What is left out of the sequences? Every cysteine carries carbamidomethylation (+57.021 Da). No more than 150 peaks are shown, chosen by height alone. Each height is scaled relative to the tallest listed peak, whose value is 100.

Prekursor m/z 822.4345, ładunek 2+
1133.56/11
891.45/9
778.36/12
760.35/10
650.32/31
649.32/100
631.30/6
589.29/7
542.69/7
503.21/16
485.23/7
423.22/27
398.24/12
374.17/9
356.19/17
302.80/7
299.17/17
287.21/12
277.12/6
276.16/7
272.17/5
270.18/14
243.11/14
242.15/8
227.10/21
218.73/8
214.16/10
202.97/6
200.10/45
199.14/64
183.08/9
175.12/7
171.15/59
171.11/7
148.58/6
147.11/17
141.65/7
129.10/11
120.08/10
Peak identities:
649.32	y5
199.14	b2
171.15	a2
200.10	internal-AQ
650.32	y5 isotope
423.22	y3
227.10	internal-EP
147.11	y1
356.19	internal-QIN
299.17	internal-VAQ
503.21	internal-EPEF
243.11	internal-NQ
270.18	b3
398.24	b4
778.36	y6
1133.56	y9
129.10	y1-H2O
214.16	internal-QI-CO
760.35	y6-H2O
120.08	Imm-F
374.17	internal-PEF
891.45	y7
242.15	internal-QI
276.16	y2
171.11	internal-VA
277.12	internal-EF
631.30	y5-H2O
Suggested sequence: VVAQINQLEPEFEK
Certainty: almost certain, 99%
Mods: none; Formula: C74H118N18O24; Calculated monoisotopic mass: 1642.8566 Da; Mass error: -1.3 ppm; Bonds covered: 10 of 13; Taxon: Proteus mirabilis; Measured neutral mass: 1642.854 Da; Stretches of unproven order: N6-Q7, P10-E11

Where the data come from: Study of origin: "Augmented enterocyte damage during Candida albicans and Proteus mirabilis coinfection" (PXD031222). Species listed for the study: Candida albicans and Proteus mirabilis HI4320. Sample details: strain: HI4320; medium: KBM cell culture medium; treatment: none (unconditioned medium); time: 5 h. Digestion was done with trypsin. MS instrument: Q Exactive HF.